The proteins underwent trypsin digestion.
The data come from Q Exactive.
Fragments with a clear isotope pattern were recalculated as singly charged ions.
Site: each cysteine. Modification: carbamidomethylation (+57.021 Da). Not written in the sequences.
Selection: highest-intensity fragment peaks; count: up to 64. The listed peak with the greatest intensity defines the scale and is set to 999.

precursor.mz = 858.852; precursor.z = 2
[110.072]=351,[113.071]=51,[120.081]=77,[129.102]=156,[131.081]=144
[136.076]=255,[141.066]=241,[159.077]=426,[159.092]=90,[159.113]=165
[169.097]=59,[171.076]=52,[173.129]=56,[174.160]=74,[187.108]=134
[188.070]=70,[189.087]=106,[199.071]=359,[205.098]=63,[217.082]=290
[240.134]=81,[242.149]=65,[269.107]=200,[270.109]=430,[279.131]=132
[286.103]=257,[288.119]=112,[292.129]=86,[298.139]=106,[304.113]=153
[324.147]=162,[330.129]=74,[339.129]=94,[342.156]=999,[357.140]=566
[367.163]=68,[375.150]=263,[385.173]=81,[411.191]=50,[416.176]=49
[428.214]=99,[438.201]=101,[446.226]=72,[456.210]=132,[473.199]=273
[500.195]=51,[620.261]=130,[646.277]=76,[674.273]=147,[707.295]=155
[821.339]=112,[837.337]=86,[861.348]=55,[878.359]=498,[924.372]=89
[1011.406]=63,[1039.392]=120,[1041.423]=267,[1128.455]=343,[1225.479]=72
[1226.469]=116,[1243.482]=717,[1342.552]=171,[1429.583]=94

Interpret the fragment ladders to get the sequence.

With a charge of 2+, the precursor at m/z 858.852 amounts to 1715.689 Da as a neutral molecule.

From a start of water plus a proton (19.018), the y ions read from the C-terminal end:
y1 205.098: +186.080 = W
y2 342.156: +137.058 = H
y3 473.199: +131.043 = M
y4 620.261: +147.062 = F
y5 707.295: +87.034 = S
y6 821.339: +114.044 = N
y7 878.359: +57.020 = G
y8 1041.423: +163.064 = Y
y9 1128.455: +87.032 = S
y10 1243.482: +115.027 = D
y11 1342.552: +99.070 = V
y12 1429.583: +87.031 = S
Last y ion to MH+: 287.11 = tentatively T + W, order unknown

We read the b series from the N-terminus, starting from a proton (1.007):
b2 159.077: +158.070 = tentatively A + S, or G + T, order unknown
b3 288.119: +129.042 = E
b4 375.150: +87.031 = S

These steps get as far as [158.070]ESVDSYGNSFMHW, leaving the gaps open.

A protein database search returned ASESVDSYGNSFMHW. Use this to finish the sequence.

AS accounts for the 158.070 gap (calc. 158.069).
Calculated mass 1715.689 Da; observed 1715.689 Da.

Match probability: 0.99
Matched peaks: y2+ at 342.156, y10+ at 1243.482, b4-H2O+ at 357.140, y7+ at 878.359, b3-H2O+ at 270.109, b2+ at 159.077, internal SE-H2O at 199.071, immonium H at 110.072, y9+ at 1128.455, internal SE at 217.082, y3+ at 473.199, y8+ at 1041.423, b4+ at 375.150, internal SES-H2O at 286.103, immonium Y at 136.076, b2-H2O+ at 141.066, internal MH at 269.107, y11+ at 1342.552, internal SV-CO at 159.113, y2-H2O+ at 324.147, y5+ at 707.295, internal SES at 304.113, a2+ at 131.081, internal SV at 187.108, b5-H2O+ at 456.210, y4+ at 620.261, y6+ at 821.339, b3+ at 288.119, internal SE-CO at 189.087, y12+ at 1429.583, immonium W at 159.092, immonium F at 120.081, y10-H2O+ at 1225.479, y1+ at 205.098, internal SV-H2O at 169.097, internal FMH at 416.176